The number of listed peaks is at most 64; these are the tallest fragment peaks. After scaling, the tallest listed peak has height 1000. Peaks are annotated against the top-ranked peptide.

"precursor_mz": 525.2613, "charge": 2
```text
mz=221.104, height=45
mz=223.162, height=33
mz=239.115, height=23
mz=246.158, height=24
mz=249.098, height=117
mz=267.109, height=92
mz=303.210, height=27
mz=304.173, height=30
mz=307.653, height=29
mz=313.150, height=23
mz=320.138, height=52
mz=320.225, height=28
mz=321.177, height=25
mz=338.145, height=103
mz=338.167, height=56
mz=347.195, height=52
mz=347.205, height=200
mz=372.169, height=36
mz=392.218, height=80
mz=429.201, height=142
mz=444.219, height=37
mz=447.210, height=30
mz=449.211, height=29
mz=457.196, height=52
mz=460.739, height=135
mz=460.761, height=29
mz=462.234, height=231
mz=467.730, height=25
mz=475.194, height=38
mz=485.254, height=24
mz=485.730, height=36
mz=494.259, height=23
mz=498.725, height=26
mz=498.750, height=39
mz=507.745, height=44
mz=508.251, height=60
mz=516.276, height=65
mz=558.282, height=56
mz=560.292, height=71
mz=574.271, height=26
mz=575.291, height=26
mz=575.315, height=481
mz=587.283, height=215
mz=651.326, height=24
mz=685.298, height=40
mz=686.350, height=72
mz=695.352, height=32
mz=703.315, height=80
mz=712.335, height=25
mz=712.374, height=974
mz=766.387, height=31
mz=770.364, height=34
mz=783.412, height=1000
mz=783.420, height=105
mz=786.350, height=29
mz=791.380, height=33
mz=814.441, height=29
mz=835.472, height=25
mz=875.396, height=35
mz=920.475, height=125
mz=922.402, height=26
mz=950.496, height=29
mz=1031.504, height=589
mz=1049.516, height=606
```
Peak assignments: 246.16 = y2 +AR, 347.21 = y3 +T, 462.23 = y4 +D, 575.32 = y5 +I, 712.37 = y6 +H, 783.41 = y7 +A, 920.48 = y8 +H, 460.74 = y8^2, 267.11 = b2 +EH, 338.15 = b3 +A, 703.32 = b6 +HID, 875.40 = b8 +TA, 444.22 = y4-H2O, 558.28 = y5-NH3, 695.35 = y6-NH3, 766.39 = y7-NH3, 249.10 = b2-H2O, 320.14 = b3-H2O, 457.20 = b4-H2O, 685.30 = b6-H2O, 786.35 = b7-H2O, 429.20 = b8-H2O^2, 239.12 = a2, 1049.52 = prec
ID: EHAHIDTAR, probability 0.99
Modifications: none
Monoisotopic mass: 1048.5050 Da
Precursor mass error: +2.9 ppm
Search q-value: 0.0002

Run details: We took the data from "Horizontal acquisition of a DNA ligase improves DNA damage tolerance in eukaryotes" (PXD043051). The analysed material came from Adineta vaga. Sample conditions: material: whole animal soluble protein extract. Digestion was done with trypsin. The measurements were made on timsTOF Pro.